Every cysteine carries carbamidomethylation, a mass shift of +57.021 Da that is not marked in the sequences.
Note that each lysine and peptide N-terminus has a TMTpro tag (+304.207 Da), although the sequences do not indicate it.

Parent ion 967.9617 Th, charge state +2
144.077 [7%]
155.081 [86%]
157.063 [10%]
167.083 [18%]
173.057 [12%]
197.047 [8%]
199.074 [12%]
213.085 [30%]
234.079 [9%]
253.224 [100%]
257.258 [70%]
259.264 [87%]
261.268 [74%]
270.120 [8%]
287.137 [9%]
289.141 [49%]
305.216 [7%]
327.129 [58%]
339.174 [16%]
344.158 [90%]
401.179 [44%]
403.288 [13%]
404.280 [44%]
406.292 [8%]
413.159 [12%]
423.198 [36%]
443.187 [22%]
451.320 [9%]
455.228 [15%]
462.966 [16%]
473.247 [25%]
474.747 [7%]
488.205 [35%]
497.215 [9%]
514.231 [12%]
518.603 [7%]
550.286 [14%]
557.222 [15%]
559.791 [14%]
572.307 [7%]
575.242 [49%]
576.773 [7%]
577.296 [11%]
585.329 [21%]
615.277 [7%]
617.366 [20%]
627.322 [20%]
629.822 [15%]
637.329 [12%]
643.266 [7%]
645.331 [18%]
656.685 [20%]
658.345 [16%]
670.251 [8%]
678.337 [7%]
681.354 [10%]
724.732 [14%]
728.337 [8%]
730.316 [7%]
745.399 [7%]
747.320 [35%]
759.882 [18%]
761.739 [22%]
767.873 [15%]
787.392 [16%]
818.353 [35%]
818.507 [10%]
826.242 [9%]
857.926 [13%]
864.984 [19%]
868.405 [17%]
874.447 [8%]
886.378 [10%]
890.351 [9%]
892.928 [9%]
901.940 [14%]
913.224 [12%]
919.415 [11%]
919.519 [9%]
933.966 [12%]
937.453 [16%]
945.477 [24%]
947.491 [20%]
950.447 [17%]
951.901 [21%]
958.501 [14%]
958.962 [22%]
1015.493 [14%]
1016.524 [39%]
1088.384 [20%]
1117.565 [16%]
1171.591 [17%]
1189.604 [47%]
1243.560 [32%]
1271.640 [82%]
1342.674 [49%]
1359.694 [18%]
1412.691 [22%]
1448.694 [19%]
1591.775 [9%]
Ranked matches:
#1 VPDEEAATATASSGPGGN	0.99
Bond coverage: 11 of 17 | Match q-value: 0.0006 | Residues whose order the peaks leave open: P2-E4, T10-A11, P15-N18
Fragment assignments: y2-NH3 173.057, whole tag 305.216, y4-NH3 327.129, y4 344.158, y5 401.179, b1 404.280, y6 488.205, y7-H2O 557.222, y7 575.242, b4 745.399, y9 747.320, y10 818.353, b5 874.447, y11 919.415, b6 945.477, precursor-H2O^2 958.962, b7 1016.524, b8 1117.565, b10-H2O 1271.640, b11-H2O 1342.674, b14 1591.775

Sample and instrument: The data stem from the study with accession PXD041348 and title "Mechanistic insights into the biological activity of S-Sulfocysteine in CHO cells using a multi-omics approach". The specimen is from Cricetulus griseus. Experimental condition: run type: fraction series; strain: CHO-K1 GS; material: cells; extract: tryptic peptides, high pH reversed-phase fraction; fraction: fraction 1. The peptides result from digestion with trypsin. Measurements were performed with timsTOF Pro as the instrument.